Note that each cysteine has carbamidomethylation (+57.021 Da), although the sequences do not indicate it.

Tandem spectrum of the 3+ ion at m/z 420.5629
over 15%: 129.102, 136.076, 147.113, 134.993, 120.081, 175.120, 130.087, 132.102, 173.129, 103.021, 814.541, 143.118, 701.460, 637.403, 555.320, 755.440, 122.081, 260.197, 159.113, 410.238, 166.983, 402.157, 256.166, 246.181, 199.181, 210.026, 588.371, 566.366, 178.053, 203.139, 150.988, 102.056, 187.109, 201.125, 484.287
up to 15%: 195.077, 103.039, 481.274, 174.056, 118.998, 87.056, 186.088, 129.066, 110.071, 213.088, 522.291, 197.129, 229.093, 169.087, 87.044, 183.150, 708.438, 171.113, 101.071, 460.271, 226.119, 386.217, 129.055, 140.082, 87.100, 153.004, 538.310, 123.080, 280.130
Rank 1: NNLYSLASHLK (very strong)
Molecular formula: C56H90N16O17 | Precursor error: -0.1 ppm | Share of listed intensity explained: 28% | Bonds covered: 6 of 10 | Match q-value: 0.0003 | Organism: Saccharomyces cerevisiae
Interpreted peaks: 147.113 -> y1; 260.197 -> y2; 484.287 -> y4; 555.320 -> y5; 755.440 -> y7; 229.093 -> b2; 129.102 -> y1-H2O; 130.087 -> y1-NH3; 87.056 -> a1; 110.071 -> imm. H; 136.076 -> imm. Y

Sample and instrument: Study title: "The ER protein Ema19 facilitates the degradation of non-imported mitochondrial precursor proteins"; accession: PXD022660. Species listed for the study: Chlamydomonas reinhardtii and Saccharomyces cerevisiae. Sample details: material: cell lysate; medium: full medium with 2% glucose; extract: GFP-Trap co-immunoprecipitation, on-bead tryptic digest. Digest: trypsin. What were the spectra measured on? Q Exactive HF. Note that fragments of known charge are reported as if singly charged.